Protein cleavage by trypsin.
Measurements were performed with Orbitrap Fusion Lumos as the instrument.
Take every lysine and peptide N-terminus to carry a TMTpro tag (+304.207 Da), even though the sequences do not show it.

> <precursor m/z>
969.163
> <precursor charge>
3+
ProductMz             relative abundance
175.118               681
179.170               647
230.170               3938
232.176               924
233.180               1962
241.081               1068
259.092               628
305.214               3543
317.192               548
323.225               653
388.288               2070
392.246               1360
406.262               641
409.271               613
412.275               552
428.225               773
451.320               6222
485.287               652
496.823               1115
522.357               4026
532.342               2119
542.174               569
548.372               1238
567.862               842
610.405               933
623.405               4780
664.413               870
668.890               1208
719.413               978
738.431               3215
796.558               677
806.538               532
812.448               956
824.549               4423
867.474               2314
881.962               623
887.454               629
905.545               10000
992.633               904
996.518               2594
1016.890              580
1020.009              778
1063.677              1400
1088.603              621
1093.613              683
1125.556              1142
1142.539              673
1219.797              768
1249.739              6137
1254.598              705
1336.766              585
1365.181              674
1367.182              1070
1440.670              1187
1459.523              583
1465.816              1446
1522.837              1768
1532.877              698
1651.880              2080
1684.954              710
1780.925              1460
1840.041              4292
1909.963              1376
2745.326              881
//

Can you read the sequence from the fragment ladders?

Charge 3+ and m/z 969.163 put the neutral mass of the precursor at 2904.467 Da.

Start at 19.018 (water plus a proton) and follow the y series from the C-terminus:
y1 451.320: +432.302 = K(+304.21)
y2 522.357: +71.037 = A
y3 623.405: +101.048 = T
y4 738.431: +115.026 = D
y5 867.474: +129.043 = E
y6 996.518: +129.044 = E
y7 1125.556: +129.038 = E
y8 1254.598: +129.042 = E
y 1440.670: +186.072 = a mass that would fit W, or A + D, or E + G
Mass difference, last y ion to MH+: 1464.80 = a gap of unknown composition

The b ions, taken from the N-terminus, build up from a proton (1.007):
b1 392.246: +391.239 = S with the terminal +304.21
b2 824.549: +432.303 = K(+304.21)
b4 992.633: +168.084 = a mass that would fit A + P
b5 1063.677: +71.044 = A
b 1249.739: +186.062 = a mass that would fit W, or A + D, or E + G
b 1336.766: +87.027 = S
b 1465.816: +129.050 = E
b 1522.837: +57.021 = G
b 1651.880: +129.043 = E
b 1780.925: +129.045 = E
b 1909.963: +129.038 = E

These singly charged ions give only part of the sequence: SK[168.084]A[186.062]SEGEEEEEDTAK.

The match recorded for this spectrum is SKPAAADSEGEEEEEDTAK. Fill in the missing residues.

The gap of 168.084 is PA, calculated 168.090.
The gap of 186.062 is AD, calculated 186.064.
Calculated mass 2904.466 Da; observed 2904.467 Da.

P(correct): 99%
Fragment annotation: 241.081 internal EE-H2O, 259.092 internal EE, 305.214 intact tag, 392.246 b1, 451.320 y1, 496.823 b4++, 522.357 y2, 532.342 b5++, 567.862 b6++, 623.405 y3, 668.890 b8++, 738.431 y4, 796.558 a2, 806.538 b2-H2O, 824.549 b2, 867.474 y5, 881.962 b12-H2O++, 992.633 b4, 996.518 y6, 1020.009 b14++, 1063.677 b5, 1125.556 y7, 1249.739 b7, 1254.598 y8, 1336.766 b8, 1440.670 y10, 1465.816 b9, 1522.837 b10, 1651.880 b11, 1780.925 b12, 1909.963 b13